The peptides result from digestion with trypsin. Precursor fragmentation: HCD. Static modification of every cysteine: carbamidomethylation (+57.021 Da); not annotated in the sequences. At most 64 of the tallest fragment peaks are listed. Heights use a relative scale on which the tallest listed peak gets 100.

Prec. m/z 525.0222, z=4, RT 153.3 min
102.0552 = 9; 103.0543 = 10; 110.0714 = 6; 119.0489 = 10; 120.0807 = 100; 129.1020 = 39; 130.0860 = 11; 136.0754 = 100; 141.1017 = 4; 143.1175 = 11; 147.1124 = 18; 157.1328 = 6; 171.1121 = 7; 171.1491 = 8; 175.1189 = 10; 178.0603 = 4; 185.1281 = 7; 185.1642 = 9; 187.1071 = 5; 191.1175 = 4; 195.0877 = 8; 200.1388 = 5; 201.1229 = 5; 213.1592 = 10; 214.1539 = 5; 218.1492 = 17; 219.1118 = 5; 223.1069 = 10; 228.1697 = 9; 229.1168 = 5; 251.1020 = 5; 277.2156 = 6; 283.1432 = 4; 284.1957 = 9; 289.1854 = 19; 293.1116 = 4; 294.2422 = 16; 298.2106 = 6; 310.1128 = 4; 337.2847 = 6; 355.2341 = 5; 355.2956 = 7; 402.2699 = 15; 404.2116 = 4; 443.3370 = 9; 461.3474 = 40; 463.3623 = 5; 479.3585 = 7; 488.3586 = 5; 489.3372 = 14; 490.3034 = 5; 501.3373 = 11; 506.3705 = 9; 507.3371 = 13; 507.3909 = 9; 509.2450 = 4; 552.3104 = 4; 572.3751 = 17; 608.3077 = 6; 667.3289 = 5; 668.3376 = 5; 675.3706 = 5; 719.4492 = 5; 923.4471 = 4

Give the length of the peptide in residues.
19 amino acid residues.

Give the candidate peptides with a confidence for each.
1. GHDKAVLDSYEYFAVLAAK, probability 0.99

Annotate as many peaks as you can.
{"y1 +K": 147.11, "y2 +A": 218.15, "y3 +A": 289.19, "y4 +L": 402.27, "y5 +V": 501.34, "y6 +A": 572.38, "y7 +F": 719.45, "b2 +GH": 195.09, "b3 +D": 310.11, "b5 +KA": 509.25, "b6 +V": 608.31, "b9 +LDS": 923.45, "y1-H2O": 129.10, "y1-NH3": 130.09, "y2-H2O": 200.14, "y2-NH3": 201.12, "AV-CO internal": 143.12, "LA-CO internal": 157.13, "AV internal": 171.11, "LA internal": 185.13, "VL-CO internal": 185.16, "FA-CO internal": 191.12, "VL internal": 213.16, "FA internal": 219.11, "SY-CO internal": 223.11, "LD internal": 229.12, "SY internal": 251.10, "AVL internal": 284.20, "YE internal": 293.11, "AVLA internal": 355.23, "immonium E": 102.06, "immonium H": 110.07, "immonium F": 120.08, "immonium Y": 136.08}

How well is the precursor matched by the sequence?
Compared with the calculated m/z (525.0217), the error amounts to +0.9 ppm.

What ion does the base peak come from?
Ion immonium Y is the peak at m/z 136.0754: the immonium ion of tyrosine.

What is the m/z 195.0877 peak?
Peak m/z 195.0877 -> b2: the first 2 residues (GH), charge 1+.

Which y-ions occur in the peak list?
y1, y2, y3, y4, y5, y6 and y7.